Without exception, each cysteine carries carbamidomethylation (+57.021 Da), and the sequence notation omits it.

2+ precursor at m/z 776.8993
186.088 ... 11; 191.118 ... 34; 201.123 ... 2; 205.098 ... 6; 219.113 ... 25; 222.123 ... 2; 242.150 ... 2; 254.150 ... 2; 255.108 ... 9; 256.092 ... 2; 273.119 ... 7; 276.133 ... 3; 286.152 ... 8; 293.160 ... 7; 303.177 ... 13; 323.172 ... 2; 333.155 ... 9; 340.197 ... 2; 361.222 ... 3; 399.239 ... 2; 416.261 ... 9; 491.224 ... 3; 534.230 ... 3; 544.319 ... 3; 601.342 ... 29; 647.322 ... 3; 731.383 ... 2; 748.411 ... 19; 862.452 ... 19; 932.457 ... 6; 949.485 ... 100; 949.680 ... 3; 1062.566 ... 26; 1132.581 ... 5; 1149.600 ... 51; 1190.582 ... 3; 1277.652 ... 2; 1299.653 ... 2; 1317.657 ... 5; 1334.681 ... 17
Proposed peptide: AFGQSISNFGQIQR (confident, 99%)
Modifications: none; Molecular formula: C68H105N21O21; Monoisotopic mass: 1551.7794 Da; Mass error: +3.0 ppm; Matched intensity: 92%; From protein: Isobutyryl-CoA dehydrogenase, mitochondrial (LMXM_27_0930, E9AYZ5); Residues: 298-311; Species: Leishmania mexicana; Measured neutral mass: 1551.784 Da
Peak assignments: [(303.177, "y2"), (416.261, "y3"), (544.319, "y4"), (601.342, "y5"), (748.411, "y6"), (862.452, "y7"), (949.485, "y8"), (1062.566, "y9"), (1149.600, "y10"), (1277.652, "y11"), (1334.681, "y12"), (219.113, "b2"), (276.133, "b3"), (491.224, "b5"), (286.152, "y2-NH3"), (731.383, "y6-NH3"), (932.457, "y8-NH3"), (1132.581, "y10-NH3"), (1317.657, "y12-NH3"), (191.118, "a2"), (186.088, "internal-GQ"), (201.123, "internal-SI"), (205.098, "internal-FG"), (242.150, "internal-QI"), (255.108, "internal-GQS-H2O"), (273.119, "internal-GQS"), (333.155, "internal-FGQ")]

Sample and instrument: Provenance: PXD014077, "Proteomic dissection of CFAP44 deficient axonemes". Sample from Leishmania mexicana MHOM/GT/2001/U1103. Experimental condition: strain: MHOM/GT/2001/U1103 Cas9 T7; material: flagellar skeletons (axonemes) of promastigotes; genotype: parental (Cas9 T7); extract: detergent- and salt-insoluble flagellar skeleton fraction. Enzyme used for proteolysis: trypsin. The measurements used Q Exactive as the mass spectrometer and HCD for fragmentation.